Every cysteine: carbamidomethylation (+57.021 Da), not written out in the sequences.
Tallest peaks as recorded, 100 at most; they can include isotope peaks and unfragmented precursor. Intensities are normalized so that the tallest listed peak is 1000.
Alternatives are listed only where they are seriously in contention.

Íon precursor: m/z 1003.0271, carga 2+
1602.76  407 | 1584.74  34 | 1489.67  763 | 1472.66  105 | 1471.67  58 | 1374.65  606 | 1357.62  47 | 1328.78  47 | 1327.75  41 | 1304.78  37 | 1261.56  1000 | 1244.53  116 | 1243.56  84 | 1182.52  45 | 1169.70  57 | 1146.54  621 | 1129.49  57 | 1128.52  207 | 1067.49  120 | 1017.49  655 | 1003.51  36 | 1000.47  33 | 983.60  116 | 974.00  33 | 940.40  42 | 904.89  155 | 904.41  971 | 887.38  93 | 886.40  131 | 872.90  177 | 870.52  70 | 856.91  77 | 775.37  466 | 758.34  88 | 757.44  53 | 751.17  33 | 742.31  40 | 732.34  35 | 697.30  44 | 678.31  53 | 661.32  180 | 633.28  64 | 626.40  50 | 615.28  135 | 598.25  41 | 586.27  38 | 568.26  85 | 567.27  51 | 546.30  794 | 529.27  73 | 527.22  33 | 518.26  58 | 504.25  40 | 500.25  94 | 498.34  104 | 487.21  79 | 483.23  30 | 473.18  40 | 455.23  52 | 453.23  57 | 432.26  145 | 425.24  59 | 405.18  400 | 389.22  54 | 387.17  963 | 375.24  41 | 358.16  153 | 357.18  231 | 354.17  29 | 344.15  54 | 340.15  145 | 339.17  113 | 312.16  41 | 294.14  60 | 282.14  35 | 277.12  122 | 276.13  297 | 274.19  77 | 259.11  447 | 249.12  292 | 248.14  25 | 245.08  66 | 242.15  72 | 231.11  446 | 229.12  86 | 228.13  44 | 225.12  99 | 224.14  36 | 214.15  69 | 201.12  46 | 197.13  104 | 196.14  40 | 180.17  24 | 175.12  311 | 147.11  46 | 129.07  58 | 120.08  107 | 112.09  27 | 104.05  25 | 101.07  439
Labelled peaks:
175.12,y1 +R
498.34,y4 +PIL
626.40,y5 +Q
757.44,y6 +M
870.52,y7 +I
983.60,y8 +L
1169.70,y10 +SV
228.13,b2 +VQ
101.07,imm. Q
104.05,imm. M
112.09,imm. R-NH3
Likeliest peptide: VQSSEM(ox)GTSVLIMQPILR
Probability: 90%
Mods: oxidation on M6
Theoretical neutral mass: 2004.0384 Da
Intensity explained: 8%
Bond coverage: 8 of 17
Neutral mass: 2004.040 Da
Likely also present: EFQLDLDEIENDNGTVR (2+), giving y2 274.19, b2 277.12, y3 375.24, b3 405.18, y4 432.26, b4 518.26, y5 546.30, y6 661.32, y7 775.37, y8 904.41, y9 1017.49, y10 1146.54, y11 1261.56, y12 1374.65, y13 1489.67, y14 1602.76

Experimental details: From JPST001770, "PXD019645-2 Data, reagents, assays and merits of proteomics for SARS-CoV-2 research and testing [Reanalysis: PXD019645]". The digesting enzyme was trypsin. MS instrument: Orbitrap Fusion Lumos.